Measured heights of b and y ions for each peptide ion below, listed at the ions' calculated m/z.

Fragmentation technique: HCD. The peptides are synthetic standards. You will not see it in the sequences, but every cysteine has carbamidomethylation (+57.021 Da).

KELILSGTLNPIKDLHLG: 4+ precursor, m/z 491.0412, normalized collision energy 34
-----
189.123;120 [y2]
228.134;90 [y6^3+]
258.145;230 [b2]
326.182;130 [y3]
342.718;20 [b6^2+]
371.229;320 [b3]
407.571;20 [y11^3+]
439.266;130 [y4]
446.766;170 [y8^2+]
484.313;999 [b4]
503.788;140 [y9^2+]
554.293;70 [y5]
560.330;90 [y10^2+]
597.397;210 [b5]
610.854;90 [y11^2+]
629.375;10 [b17^3+]
639.364;190 [y12^2+]
682.388;140 [y6]
682.880;250 [y13^2+]
739.422;20 [y14^2+]
741.451;20 [b7]
795.472;30 [y7]
818.488;50 [b15^2+]
892.525;220 [y8]
1006.568;60 [y9]
-----

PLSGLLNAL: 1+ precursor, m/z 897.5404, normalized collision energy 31
-----
203.139;30 [y2]
211.144;230 [b2]
298.176;260 [b3]
317.182;60 [y3]
355.198;609 [b4]
430.266;40 [y4]
468.282;999 [b5]
581.366;599 [b6]
687.404;40 [y7]
695.409;290 [b7]
766.446;350 [b8]
-----

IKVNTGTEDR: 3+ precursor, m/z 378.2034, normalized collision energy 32
-----
175.119;999 [y1]
242.186;110 [b2]
260.622;50 [y4^2+]
278.676;20 [b5^2+]
290.146;949 [y2]
341.255;60 [b3]
419.188;799 [y3]
455.298;30 [b4]
510.259;160 [y9^2+]
520.236;789 [y4]
577.258;569 [y5]
613.367;30 [b6]
678.305;150 [y6]
792.348;260 [y7]
891.417;110 [y8]
-----